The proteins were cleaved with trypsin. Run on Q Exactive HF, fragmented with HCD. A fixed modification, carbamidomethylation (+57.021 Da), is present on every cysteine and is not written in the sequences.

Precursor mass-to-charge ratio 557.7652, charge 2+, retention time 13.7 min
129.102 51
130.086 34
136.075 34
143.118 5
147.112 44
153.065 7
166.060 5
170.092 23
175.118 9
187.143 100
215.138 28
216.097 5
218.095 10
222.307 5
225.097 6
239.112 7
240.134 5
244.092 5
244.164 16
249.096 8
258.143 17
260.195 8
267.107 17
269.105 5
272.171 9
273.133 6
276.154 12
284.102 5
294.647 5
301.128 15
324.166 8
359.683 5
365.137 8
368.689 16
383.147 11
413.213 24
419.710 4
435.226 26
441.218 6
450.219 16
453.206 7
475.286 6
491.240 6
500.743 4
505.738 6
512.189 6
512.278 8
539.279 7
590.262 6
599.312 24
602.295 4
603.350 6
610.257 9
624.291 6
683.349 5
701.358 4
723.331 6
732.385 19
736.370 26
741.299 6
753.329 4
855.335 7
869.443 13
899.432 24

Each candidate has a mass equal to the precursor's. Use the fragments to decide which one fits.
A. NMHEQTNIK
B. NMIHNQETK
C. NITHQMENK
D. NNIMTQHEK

Option A.

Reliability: very high, 99%
What each peak is:
- 129.102: y1-H2O
- 130.086: y1-NH3
- 147.112: y1
- 218.095: a2
- 260.195: y2
- 365.137: b3-H2O
- 383.147: b3
- 435.226: y7²⁺
- 475.286: y4
- 500.743: y8²⁺
- 512.189: b4
- 603.350: y5
- 732.385: y6
- 741.299: b6
- 855.335: b7
- 869.443: y7
Probable second peptide in the scan: TLYHSVHEK/2 at m/z 557.28, with b2 215.138, y2 276.154, y3 413.213, y4 512.278, y5 599.312, b5 602.295, b6 701.358, y6 736.370, y7 899.432